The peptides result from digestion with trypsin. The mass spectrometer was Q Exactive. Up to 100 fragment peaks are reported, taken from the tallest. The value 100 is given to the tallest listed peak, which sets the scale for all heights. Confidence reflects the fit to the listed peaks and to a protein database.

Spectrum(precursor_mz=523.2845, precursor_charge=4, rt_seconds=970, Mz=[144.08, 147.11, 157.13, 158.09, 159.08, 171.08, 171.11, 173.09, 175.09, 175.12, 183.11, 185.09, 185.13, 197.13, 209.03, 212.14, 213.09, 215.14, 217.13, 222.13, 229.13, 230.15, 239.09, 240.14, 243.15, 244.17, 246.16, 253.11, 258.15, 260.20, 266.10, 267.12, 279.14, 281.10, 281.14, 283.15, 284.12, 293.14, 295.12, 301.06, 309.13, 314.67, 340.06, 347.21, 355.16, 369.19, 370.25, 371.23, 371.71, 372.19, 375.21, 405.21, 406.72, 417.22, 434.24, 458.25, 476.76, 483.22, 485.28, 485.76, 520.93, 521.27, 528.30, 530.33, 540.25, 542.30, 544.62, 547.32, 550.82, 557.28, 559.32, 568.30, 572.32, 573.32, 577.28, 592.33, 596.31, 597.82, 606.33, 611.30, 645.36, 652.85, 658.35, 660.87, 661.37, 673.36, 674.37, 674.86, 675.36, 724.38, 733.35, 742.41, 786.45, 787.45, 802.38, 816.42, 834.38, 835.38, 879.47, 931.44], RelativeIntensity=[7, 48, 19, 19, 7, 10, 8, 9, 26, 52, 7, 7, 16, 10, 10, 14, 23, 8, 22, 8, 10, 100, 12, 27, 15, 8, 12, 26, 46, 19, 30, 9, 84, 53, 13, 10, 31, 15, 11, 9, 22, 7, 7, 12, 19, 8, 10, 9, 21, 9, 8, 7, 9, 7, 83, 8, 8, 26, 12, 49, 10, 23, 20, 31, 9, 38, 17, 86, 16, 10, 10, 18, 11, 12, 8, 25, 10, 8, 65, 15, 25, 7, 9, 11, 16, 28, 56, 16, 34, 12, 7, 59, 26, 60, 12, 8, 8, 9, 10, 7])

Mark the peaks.
147.11 = y(1) +K; 260.20 = y(2) +L; 230.15 = y(4)++ +AQ; 530.33 = y(5) +A; 645.36 = y(6) +D; 742.41 = y(7) +P; 371.71 = y(7)++; 879.47 = y(8) +H; 675.36 = y(13)++; 557.28 = b(4); 279.14 = b(4)++; 314.67 = b(5)++ +A; 406.72 = b(7)++ +IA; 485.76 = b(9)++ +TG; 542.30 = b(10)++ +L; 606.33 = b(11)++ +Q; 674.86 = b(12)++ +H; 520.93 = b(14)+++ +PD; 816.42 = b(15)++ +A; 544.62 = b(15)+++; 370.25 = y(3)-H2O; 371.23 = y(3)-NH3; 540.25 = b(4)-NH3; 611.30 = b(5)-NH3; 724.38 = b(6)-NH3; 476.76 = b(9)-H2O++; 597.82 = b(11)-NH3++; 284.12 = PDA internal; 355.16 = PDAA internal; 483.22 = PDAAQ internal; 596.31 = PDAAQL internal

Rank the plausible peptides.
RREDAIATGLQHPDAAQLK (firm, 99%)

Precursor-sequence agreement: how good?
theoretical_mz=523.2830; error=+2.9 ppm.

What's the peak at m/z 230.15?
Identity of m/z 230.15: y(4)++ - the last 4 residues (AQLK), charge 2+.

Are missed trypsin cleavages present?
2, on the C-terminal side of R1 and R2.

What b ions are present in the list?
b4, b5, b7, b9, b10, b11, b12, b14 and b15.